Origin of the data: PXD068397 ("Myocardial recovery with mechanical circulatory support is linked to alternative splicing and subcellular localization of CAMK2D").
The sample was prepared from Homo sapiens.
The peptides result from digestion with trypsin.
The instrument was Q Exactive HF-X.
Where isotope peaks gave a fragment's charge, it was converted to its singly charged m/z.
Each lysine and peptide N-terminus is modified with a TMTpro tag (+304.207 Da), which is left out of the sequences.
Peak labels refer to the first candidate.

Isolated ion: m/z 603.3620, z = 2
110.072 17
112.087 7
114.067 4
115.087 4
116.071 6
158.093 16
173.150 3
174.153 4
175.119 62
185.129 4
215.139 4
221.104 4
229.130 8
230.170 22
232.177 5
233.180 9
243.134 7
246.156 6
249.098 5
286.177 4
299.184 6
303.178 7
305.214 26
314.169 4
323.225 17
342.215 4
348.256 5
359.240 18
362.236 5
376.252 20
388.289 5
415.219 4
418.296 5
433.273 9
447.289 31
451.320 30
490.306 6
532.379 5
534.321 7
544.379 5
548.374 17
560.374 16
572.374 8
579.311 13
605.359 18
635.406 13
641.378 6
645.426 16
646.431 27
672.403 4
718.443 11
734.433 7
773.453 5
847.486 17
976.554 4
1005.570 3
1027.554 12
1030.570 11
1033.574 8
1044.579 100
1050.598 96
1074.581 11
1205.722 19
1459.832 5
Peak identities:
* 175.12 = y1
* 246.16 = y2
* 359.24 = y3
* 672.40 = y6
* 773.45 = y7
* 433.27 = b1
* 534.32 = b2
* 605.36 = b3
* 718.44 = b4
* 847.49 = b5
* 158.09 = y1-NH3
* 229.13 = y2-NH3
* 342.22 = y3-NH3
* 1205.72 = p
* 286.18 = int(TAL)
* 314.17 = int(ALE)
* 415.22 = int(TALE)
* 112.09 = immonium R-NH3
* 305.21 = cleaved tag
Assignment: QTALELAR 99%
Chemical formula: C46[13C]7H93N13[15N]2O16
Cleavages seen: 7 of 7
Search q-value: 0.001
Measured neutral mass: 1204.709 Da
Residues whose order the peaks leave open: none